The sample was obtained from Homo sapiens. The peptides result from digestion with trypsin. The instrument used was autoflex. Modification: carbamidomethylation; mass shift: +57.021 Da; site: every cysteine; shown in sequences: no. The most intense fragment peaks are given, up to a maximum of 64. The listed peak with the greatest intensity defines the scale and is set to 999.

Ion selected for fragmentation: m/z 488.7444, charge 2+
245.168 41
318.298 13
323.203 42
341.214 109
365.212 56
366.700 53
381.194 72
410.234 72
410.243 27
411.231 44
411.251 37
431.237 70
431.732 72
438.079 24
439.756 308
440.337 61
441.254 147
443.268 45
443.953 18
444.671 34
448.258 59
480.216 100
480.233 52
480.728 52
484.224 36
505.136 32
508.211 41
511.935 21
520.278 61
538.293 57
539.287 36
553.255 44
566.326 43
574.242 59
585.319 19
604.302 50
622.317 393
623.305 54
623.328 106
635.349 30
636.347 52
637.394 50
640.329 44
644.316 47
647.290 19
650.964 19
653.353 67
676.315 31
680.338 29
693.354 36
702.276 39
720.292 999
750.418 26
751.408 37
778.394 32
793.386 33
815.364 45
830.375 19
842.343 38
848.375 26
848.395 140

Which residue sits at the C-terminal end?
K = lysine.

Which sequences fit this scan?
KKPDS(ph)PPK (firm, 99%)

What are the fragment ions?
y_3 (341.214) | y_4 (508.211) | y_6 (720.292) | y_7 (848.395) | b_7 (830.375) | y_3-H2O (323.203) | y_4-H3PO4 (410.243) | y_6-H3PO4 (622.317) | y_6-H2O (702.276) | y_7-H3PO4 (750.418) | b_5-H3PO4 (538.293) | b_6-H3PO4 (635.349) | b_7-H3PO4(2+) (366.700) | precursor-H3PO4(2+) (439.756) | precursor-NH3(2+) (480.233)

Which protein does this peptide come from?
Remodeling and spacing factor 1 (RSF1, Q96T23), residues 744 to 751.

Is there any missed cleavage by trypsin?
missed=1; after K1.

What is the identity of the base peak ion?
m/z 720.292 = y_6; the last 6 residues (PDSPPK), charge 1+.